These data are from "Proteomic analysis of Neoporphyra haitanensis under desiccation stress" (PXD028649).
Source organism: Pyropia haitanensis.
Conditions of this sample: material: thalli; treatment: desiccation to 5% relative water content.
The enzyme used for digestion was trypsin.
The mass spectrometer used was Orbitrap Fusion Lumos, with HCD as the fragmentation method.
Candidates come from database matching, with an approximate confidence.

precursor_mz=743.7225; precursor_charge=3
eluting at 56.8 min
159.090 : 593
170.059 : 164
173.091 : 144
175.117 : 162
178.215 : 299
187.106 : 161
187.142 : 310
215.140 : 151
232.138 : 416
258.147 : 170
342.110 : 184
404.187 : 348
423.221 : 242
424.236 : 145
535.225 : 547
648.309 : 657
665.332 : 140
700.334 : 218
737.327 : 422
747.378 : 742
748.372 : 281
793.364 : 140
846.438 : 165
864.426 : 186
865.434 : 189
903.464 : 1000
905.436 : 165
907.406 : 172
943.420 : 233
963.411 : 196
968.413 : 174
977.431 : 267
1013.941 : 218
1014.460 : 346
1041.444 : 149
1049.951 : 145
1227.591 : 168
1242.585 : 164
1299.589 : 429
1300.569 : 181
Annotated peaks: 175.117 is y1 | 187.142 is a2 | 215.140 is b2 | 232.138 is y2 | 404.187 is y4 | 535.225 is y5 | 648.309 is y6 | 747.378 is y7 | 846.438 is y8 | 903.464 is y9
What it could be:
* TIGVALNLESDNVGVVLMGDGR	strong
Modifications: none | Elemental formula: C94H161N27O33S | Cleavages seen: 9 of 21 | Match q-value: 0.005 | Neutral mass: 2228.146 Da | Stretches of unproven order: T1-I2, G3-V13, G19-D20